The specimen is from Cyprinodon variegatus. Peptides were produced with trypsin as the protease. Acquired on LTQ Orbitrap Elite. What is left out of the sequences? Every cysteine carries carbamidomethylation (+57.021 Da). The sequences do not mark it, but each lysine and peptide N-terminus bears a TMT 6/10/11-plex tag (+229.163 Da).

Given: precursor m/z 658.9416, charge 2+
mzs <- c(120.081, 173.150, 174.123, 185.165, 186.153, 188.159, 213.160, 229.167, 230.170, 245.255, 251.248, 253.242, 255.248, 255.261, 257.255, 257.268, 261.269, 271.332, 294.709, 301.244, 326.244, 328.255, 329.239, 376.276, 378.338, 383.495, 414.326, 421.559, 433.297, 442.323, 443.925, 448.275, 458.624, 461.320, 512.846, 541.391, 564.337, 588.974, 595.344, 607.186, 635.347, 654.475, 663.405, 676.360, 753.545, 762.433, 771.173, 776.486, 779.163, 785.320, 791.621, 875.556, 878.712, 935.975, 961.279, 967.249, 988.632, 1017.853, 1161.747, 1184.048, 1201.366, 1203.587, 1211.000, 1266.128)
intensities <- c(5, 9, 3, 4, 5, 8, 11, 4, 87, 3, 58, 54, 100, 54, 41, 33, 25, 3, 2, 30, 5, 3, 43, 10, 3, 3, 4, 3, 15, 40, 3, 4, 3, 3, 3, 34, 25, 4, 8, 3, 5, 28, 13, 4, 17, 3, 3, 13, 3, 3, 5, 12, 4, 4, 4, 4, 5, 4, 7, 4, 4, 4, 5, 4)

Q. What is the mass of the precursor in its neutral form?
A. By the relation M = (m/z − 1.00728) × 2, M is 1315.869 Da.

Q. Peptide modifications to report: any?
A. No modification to report.

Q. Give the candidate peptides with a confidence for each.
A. VLVLVMGK
Probability: 0.99

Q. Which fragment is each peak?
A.
m/z 230.17: whole tag
m/z 329.24: b1+
m/z 442.32: b2+
m/z 541.39: b3+
m/z 301.24: a1+
m/z 654.48: b4+
m/z 564.34: y3+
m/z 753.55: b5+
m/z 433.30: y2+
m/z 776.49: y5+
m/z 663.41: y4+
m/z 875.56: y6+
m/z 376.28: y1+
m/z 326.24: int(LVL)
m/z 414.33: a2+

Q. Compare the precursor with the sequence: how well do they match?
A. Theory gives m/z 658.9406; the error is then +1.5 ppm.

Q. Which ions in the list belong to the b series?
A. b1, b2, b3, b4 and b5.